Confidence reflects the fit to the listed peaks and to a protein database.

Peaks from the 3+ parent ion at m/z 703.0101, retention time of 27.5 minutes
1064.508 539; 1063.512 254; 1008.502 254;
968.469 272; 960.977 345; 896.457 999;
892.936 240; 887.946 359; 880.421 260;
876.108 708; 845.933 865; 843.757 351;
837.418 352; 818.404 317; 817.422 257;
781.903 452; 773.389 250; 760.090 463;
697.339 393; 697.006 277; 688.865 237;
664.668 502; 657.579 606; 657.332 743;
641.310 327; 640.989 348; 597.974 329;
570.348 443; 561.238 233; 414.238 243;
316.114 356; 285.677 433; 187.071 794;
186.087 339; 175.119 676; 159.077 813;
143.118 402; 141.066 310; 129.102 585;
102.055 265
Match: DAETGAWTYREWAPAARR
Est. probability: 99%
PTMs: none; Calculated monoisotopic mass: 2106.0031 Da; Protein's organism: Akkermansia muciniphila; Residues whose order the peaks leave open: T8-E11, W12-A13, P14-R17
Peak labels: 102.055 is Imm-E | 159.077 is a2 | 175.119 is y1 | 187.071 is b2 | 285.677 is y5++ | 316.114 is b3 | 414.238 is y7++ | 570.348 is y5 | 597.974 is y15+++ | 640.989 is y16+++ | 664.668 is y17+++ | 688.865 is y11++ | 697.006 is prec-H2O+++ | 697.339 is prec-NH3+++ | 773.389 is y12-NH3++ | 781.903 is y12++ | 817.422 is y13++ | 837.418 is y14-NH3++ | 845.933 is y14++ | 887.946 is y15-NH3++ | 896.457 is y15++ | 960.977 is y16++

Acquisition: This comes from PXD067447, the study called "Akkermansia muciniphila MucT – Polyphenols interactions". Source species: Akkermansia muciniphila ATCC BAA-835. Protease: trypsin. Instrument: Orbitrap Exploris 480; fragmentation: HCD.